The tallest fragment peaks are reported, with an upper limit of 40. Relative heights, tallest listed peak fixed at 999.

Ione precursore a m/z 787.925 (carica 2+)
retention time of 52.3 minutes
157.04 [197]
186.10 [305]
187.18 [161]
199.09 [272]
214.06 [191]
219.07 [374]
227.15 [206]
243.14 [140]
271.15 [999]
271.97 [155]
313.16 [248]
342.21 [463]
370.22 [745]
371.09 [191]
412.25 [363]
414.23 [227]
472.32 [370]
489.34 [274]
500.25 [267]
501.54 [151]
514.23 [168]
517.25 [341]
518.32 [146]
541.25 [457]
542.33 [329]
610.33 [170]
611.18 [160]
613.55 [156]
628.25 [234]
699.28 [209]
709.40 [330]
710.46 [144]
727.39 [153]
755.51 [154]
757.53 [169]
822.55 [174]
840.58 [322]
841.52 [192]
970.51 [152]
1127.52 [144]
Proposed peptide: GVNVFPSQVESVLLS
Confidence: 90%
Modified residues: none
Theoretical neutral mass: 1573.8352 Da
Matched intensity: 43%
Cleavages seen: 6 of 14
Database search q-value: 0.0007
Source protein: Phenylacetate-coenzyme A ligase (Ccel_0669, B8I7C5)
Measured neutral mass: 1573.835 Da
Stretches of unproven order: G1-V2, P6-E10, S11-L13, L14-S15
Peak assignments:
157.04 [197] <b(2)>
186.10 [305] <none>
187.18 [161] <none>
199.09 [272] <none>
214.06 [191] <none>
219.07 [374] <y(2)>
227.15 [206] <none>
243.14 [140] <a(3)>
271.15 [999] <b(3)>
271.97 [155] <none>
313.16 [248] <none>
342.21 [463] <a(4)>
370.22 [745] <b(4)>
371.09 [191] <b(4) iso1>
412.25 [363] <none>
414.23 [227] <y(4)-NH3>
472.32 [370] <none>
489.34 [274] <a(5)>
500.25 [267] <b(5)-NH3 or y(5)-H2O>
501.54 [151] <none>
514.23 [168] <none>
517.25 [341] <b(5)>
518.32 [146] <y(5)>
541.25 [457] <none>
542.33 [329] <none>
610.33 [170] <none>
611.18 [160] <none>
613.55 [156] <none>
628.25 [234] <none>
699.28 [209] <none>
709.40 [330] <none>
710.46 [144] <none>
727.39 [153] <none>
755.51 [154] <none>
757.53 [169] <none>
822.55 [174] <none>
840.58 [322] <none>
841.52 [192] <none>
970.51 [152] <none>
1127.52 [144] <b(11)-NH3>

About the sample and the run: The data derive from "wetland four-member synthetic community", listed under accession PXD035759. The sample: organism: Ruminiclostridium cellulolyticum + Desulfovibrio vulgaris + Methanospirillum hungatei + Methanosaeta concilii; strain: H10 + Hildenborough + JF-1 + GP6; material: cells (quad-culture cell pellet); medium: modified VM medium with 10 g/L cellulose. Digest: trypsin. The spectra come from LTQ Orbitrap Elite, and fragmentation was by HCD. MS2 resolution: low (0.5 m/z tolerance).